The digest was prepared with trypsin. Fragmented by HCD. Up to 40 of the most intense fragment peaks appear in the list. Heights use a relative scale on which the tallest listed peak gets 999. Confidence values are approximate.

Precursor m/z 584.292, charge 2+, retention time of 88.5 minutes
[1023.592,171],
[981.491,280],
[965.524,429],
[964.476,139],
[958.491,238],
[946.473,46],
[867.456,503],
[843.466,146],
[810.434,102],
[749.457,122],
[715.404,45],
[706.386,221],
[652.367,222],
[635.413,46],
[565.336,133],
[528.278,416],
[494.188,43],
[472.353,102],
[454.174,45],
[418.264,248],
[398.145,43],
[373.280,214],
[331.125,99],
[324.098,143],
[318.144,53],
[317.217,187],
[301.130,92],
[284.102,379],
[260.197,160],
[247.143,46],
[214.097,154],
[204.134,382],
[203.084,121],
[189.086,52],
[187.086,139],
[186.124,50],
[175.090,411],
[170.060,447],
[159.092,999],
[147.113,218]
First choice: WNGGTSFTLGK
Posterior probability: 0.99
Other candidates: -
Mods: none; Molecular formula: C53H78N14O16; Calculated monoisotopic mass: 1166.5720 Da; Backbone bonds with an ion: 9 of 10; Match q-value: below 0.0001; Measured neutral mass: 1166.569 Da; Order not shown by the fragments: G4-T5
What each peak is:
- y1, 147.113
- y2, 204.134
- y3, 317.217
- y4, 418.264
- y5, 565.336
- y6, 652.367
- y8, 810.434
- y9, 867.456
- y10, 981.491
- b2, 301.130
- y2-H2O, 186.124
- y10-NH3, 964.476
- b2-NH3, 284.102
- b4-NH3, 398.145
- int(TS), 189.086
- imm(W), 159.092
Further peaks fit a co-eluting peptide: AMSENYVLLK, 2+, precursor 584.31. Ions: b2 203.084, y2 260.197, y3 373.280, y5 635.413, y6 749.457, y8 965.524